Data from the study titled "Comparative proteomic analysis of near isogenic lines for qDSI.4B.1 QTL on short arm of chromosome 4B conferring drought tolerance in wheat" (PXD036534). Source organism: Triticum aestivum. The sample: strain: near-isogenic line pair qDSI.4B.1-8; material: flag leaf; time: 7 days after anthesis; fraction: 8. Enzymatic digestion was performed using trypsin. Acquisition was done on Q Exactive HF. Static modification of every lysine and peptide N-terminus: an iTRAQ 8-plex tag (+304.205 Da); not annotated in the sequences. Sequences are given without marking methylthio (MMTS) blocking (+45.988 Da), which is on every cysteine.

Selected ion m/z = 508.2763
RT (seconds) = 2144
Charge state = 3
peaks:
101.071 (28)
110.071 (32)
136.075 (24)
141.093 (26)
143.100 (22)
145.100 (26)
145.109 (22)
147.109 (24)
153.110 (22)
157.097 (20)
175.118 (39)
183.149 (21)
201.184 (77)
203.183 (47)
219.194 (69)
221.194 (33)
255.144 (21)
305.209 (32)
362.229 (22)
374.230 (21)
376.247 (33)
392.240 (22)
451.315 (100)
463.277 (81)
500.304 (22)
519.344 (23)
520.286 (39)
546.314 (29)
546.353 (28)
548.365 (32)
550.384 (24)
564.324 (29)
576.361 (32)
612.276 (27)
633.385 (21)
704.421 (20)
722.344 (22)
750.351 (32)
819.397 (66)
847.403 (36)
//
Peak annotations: [(175.118, "y1+"), (520.286, "y4+"), (722.344, "y6+"), (819.397, "y7+"), (392.240, "b1+"), (463.277, "b2+"), (576.361, "b3+"), (704.421, "b4+"), (255.144, "y2-NH3+"), (548.365, "a3+"), (101.071, "Imm-Q"), (305.209, "tag ion")]
Top candidate: SALQPSDTFPR (near certain)
Chemical formula: C60[13C]7H107N18[15N]O21 | Calculated monoisotopic mass: 1521.8094 Da | Backbone bonds with an ion: 7 of 10 | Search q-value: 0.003 | Precursor neutral mass: 1521.807 Da | Specificity: one end was not made by the enzyme